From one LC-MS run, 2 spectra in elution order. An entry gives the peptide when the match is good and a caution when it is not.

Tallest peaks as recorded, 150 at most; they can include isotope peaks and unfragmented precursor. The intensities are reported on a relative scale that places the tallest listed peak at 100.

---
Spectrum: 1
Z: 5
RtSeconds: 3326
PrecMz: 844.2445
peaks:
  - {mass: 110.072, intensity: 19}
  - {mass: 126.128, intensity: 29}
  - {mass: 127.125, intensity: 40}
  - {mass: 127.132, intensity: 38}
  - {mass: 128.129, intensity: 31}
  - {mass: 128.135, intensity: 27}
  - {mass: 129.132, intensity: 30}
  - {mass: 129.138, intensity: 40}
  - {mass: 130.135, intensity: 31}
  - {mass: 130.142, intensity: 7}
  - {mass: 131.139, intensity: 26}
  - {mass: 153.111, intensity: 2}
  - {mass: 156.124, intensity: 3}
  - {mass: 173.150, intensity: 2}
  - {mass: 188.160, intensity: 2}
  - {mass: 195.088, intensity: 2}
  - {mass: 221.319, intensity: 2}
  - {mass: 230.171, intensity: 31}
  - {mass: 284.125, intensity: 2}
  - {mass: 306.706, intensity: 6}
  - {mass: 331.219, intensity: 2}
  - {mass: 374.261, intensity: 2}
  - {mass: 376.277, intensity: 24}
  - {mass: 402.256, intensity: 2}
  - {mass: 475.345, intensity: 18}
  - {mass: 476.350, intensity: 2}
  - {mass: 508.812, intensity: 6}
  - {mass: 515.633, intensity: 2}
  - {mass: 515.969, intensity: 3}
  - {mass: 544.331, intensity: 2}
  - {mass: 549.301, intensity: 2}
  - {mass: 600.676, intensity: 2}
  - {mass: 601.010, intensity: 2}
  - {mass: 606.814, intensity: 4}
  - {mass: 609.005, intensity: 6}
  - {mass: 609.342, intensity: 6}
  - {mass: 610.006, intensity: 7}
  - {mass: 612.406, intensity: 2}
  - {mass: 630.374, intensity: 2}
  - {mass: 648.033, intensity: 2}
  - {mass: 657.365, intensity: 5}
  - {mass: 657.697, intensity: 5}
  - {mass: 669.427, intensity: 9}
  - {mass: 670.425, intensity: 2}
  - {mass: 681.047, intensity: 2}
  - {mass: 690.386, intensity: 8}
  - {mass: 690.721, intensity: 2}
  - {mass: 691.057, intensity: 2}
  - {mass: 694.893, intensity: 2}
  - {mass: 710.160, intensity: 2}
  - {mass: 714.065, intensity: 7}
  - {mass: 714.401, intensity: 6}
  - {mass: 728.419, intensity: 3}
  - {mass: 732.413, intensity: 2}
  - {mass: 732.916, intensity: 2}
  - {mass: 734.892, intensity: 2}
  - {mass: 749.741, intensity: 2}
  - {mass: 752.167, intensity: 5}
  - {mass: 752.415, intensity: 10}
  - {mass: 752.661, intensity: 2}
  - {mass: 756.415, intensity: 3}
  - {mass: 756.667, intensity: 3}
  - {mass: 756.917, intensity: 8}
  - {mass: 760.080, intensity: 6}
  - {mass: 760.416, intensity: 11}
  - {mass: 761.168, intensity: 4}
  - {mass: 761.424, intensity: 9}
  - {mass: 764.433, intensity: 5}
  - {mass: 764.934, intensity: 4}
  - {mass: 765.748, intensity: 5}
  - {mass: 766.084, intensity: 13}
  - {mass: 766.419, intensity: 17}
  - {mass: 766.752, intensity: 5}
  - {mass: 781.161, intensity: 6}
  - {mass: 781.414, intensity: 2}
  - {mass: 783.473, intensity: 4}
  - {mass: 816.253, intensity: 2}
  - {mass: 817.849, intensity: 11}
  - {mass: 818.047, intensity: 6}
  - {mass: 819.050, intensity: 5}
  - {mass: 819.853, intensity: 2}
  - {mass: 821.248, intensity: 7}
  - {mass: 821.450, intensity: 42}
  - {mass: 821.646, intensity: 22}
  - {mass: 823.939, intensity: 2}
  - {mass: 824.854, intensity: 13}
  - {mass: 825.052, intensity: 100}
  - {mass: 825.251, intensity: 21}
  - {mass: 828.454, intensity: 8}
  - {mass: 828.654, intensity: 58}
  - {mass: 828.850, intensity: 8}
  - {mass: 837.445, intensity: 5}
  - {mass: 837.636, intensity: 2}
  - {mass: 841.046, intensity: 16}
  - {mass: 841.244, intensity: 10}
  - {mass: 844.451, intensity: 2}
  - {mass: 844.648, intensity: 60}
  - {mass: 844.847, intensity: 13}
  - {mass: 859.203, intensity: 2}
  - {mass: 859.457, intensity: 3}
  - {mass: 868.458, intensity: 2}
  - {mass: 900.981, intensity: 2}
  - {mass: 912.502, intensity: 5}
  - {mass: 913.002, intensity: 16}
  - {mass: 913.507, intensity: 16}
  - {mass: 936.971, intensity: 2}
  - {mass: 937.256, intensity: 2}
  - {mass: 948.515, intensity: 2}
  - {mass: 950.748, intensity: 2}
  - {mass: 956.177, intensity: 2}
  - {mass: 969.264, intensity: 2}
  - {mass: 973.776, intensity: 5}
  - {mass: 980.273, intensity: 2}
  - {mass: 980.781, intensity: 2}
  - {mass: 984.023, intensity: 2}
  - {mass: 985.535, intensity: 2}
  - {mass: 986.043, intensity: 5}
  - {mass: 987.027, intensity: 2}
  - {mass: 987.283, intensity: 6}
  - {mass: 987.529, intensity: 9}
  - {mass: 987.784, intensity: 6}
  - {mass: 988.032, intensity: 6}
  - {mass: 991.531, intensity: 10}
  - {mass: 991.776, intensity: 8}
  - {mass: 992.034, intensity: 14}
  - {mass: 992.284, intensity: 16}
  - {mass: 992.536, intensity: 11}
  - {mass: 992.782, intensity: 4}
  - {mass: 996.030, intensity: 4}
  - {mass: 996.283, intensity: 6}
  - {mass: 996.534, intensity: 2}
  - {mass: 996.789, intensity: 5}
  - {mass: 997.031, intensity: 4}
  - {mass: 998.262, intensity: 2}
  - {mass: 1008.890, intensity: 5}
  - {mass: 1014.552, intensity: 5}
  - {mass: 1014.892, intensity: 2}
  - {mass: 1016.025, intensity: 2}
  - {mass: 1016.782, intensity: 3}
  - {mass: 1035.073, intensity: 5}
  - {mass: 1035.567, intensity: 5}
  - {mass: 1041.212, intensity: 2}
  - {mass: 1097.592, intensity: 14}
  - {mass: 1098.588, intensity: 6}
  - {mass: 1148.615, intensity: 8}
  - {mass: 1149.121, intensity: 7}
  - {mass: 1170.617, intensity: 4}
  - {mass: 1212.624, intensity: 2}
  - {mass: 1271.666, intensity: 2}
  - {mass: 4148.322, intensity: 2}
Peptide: (tmt)-TAAK(tmt)GEATAERPGEAAVASS(ph)PSK(tmt)ANGQENGHVK(tmt)
Assignment confidence: 0.65
Also possible: (tmt)-TAAK(tmt)GEATAERPGEAAVAS(ph)SPSK(tmt)ANGQENGHVK(tmt) (0.20)
The site of the modification is ambiguous.
Peak labels, assuming the first: 376.277 -> y1; 475.345 -> y2; 612.406 -> y3; 306.706 -> y3^2; 669.427 -> y4; 783.473 -> y5; 1097.592 -> y8; 549.301 -> y8^2; 331.219 -> b1; 402.256 -> b2; 508.812 -> b6^2; 544.331 -> b7^2; 630.374 -> b9^2; 694.893 -> b10^2; 515.633 -> b11^3; 610.006 -> b14^3; 985.535 -> b16^2; 657.365 -> b16^3; 1035.073 -> b17^2; 690.386 -> b17^3; 714.065 -> b18^3; 764.433 -> b11-NH3^2; 1148.615 -> b20-H3PO4^2; 374.261 -> a2; 284.125 -> internal PGE; 110.072 -> imm H; 230.171 -> whole tag; 126.128 -> reporter ion; 127.125 -> reporter ion; 127.132 -> reporter ion; 128.129 -> reporter ion; 128.135 -> reporter ion; 129.132 -> reporter ion; 129.138 -> reporter ion; 130.135 -> reporter ion; 130.142 -> reporter ion; 131.139 -> reporter ion; 476.350 -> y2 M+1; 515.969 -> b11^3 M+1; 657.697 -> b16^3 M+1; 670.425 -> y4 M+1; 690.721 -> b17^3 M+1; 691.057 -> b17^3 M+2; 714.401 -> b18^3 M+1; 764.934 -> b11-NH3^2 M+1; 986.043 -> b16^2 M+1; 1035.567 -> b17^2 M+1; 1098.588 -> y8 M+1; 1149.121 -> b20-H3PO4^2 M+1

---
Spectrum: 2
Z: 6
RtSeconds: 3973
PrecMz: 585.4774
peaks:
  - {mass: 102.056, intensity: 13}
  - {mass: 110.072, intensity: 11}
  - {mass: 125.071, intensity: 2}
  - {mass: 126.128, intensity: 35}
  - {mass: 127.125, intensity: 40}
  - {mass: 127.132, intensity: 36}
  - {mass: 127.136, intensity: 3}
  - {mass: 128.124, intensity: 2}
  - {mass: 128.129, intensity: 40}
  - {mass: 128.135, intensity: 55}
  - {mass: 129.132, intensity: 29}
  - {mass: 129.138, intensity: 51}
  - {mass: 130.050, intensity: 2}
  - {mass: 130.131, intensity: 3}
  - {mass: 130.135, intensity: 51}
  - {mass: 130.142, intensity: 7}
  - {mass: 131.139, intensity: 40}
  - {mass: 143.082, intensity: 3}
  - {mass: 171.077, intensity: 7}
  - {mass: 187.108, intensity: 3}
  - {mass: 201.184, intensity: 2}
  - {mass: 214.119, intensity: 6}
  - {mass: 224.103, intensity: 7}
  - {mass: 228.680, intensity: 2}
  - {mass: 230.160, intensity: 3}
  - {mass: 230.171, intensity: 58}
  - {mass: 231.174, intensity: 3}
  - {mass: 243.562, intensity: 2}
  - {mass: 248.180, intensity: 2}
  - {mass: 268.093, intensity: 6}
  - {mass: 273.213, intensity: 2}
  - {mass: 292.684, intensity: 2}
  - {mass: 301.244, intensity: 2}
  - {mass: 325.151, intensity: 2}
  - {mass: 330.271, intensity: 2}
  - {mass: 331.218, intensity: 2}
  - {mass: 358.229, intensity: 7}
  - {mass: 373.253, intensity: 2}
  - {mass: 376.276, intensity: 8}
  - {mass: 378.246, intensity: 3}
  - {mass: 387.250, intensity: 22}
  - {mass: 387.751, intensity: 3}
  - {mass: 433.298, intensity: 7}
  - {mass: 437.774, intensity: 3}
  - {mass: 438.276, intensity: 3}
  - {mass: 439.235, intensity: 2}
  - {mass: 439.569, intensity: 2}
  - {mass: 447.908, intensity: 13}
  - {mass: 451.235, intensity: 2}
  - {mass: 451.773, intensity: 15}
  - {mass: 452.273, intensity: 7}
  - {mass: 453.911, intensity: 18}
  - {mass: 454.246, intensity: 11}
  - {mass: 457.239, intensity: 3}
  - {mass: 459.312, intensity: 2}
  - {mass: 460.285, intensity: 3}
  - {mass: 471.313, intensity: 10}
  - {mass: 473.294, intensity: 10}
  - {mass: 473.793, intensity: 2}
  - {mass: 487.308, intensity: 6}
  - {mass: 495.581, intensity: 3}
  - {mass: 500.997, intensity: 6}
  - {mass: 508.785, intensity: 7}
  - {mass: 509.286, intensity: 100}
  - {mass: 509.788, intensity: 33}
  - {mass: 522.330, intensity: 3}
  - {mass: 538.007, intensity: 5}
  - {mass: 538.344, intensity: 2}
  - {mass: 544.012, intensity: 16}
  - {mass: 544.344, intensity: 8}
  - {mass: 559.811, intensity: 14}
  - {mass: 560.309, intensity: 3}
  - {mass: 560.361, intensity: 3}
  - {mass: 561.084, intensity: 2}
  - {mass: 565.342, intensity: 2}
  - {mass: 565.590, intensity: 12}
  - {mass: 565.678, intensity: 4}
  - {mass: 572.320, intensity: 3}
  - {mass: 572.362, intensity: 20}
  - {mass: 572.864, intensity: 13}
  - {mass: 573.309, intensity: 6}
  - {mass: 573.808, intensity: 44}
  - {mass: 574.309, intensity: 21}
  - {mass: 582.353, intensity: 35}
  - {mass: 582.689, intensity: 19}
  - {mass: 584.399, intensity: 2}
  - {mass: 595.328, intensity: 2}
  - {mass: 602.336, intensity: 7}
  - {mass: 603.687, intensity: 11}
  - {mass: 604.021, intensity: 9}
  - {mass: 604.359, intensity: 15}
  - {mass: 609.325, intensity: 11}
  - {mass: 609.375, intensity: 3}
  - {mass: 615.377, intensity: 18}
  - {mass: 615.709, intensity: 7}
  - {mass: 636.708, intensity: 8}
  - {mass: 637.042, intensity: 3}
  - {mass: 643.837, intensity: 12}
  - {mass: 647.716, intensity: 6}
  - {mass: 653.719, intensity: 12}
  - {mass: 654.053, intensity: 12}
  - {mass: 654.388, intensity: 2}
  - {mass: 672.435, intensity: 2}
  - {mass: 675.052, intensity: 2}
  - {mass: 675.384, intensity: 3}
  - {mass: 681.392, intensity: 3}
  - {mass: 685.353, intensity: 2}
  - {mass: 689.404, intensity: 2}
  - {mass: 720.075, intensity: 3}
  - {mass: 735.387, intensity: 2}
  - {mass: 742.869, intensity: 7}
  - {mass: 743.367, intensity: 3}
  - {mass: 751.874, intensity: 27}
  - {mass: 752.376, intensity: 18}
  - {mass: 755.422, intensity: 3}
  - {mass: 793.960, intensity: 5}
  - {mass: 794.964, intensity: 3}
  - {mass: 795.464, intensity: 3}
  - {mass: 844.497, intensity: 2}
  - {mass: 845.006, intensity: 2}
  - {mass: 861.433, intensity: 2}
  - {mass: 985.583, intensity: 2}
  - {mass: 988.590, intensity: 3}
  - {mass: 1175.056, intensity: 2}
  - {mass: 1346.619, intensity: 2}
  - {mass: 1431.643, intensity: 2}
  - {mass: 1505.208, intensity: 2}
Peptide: (tmt)-EGK(tmt)EDEAS(ph)TDVDEK(tmt)PK(tmt)ETM(ox)K(tmt)
Assignment confidence: 0.90
Also possible: (tmt)-EGK(tmt)EDEAST(ph)DVDEK(tmt)PK(tmt)ETM(ox)K(tmt) (0.05)
The site of the modification is ambiguous.
Peak labels, assuming the first: 376.276 -> y1; 604.359 -> y6^2; 522.330 -> y7^3; 565.342 -> y8^3; 603.687 -> y9^3; 636.708 -> y10^3; 675.052 -> y11^3; 387.250 -> b3^2; 451.773 -> b4^2; 509.286 -> b5^2; 573.808 -> b6^2; 609.325 -> b7^2; 459.312 -> y2-CH4SO; 560.361 -> y3-CH4SO; 689.404 -> y4-CH4SO; 735.387 -> y4-H2O; 572.362 -> y6-CH4SO^2; 378.246 -> b3-H2O^2; 643.837 -> b8-H3PO4^2; 751.874 -> b10-H3PO4^2; 331.218 -> a1; 602.336 -> internal K(tmt)ED; 102.056 -> imm E; 230.171 -> whole tag; 126.128 -> reporter ion; 127.125 -> reporter ion; 127.132 -> reporter ion; 127.136 -> reporter ion; 128.124 -> reporter ion; 128.129 -> reporter ion; 128.135 -> reporter ion; 129.132 -> reporter ion; 129.138 -> reporter ion; 130.131 -> reporter ion; 130.135 -> reporter ion; 130.142 -> reporter ion; 131.139 -> reporter ion; 231.174 -> whole tag M+1; 387.751 -> b3^2 M+1; 452.273 -> b4^2 M+1; 509.788 -> b5^2 M+1; 565.678 -> y8^3 M+1; 572.864 -> y6-CH4SO^2 M+1; 574.309 -> b6^2 M+1; 604.021 -> y9^3 M+1; 637.042 -> y10^3 M+1; 675.384 -> y11^3 M+1; 752.376 -> b10-H3PO4^2 M+1

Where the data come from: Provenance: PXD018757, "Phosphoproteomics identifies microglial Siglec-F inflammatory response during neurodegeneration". In terms of species, the sample is from Mus musculus. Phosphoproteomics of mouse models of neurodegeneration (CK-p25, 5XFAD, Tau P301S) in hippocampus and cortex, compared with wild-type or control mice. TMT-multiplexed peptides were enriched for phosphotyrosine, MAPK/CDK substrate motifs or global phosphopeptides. Recorded for this sample: method: TMT labelled, phosphopeptide enrichment, LC-MS/MS. The peptides result from digestion with trypsin. Fragmentation = HCD.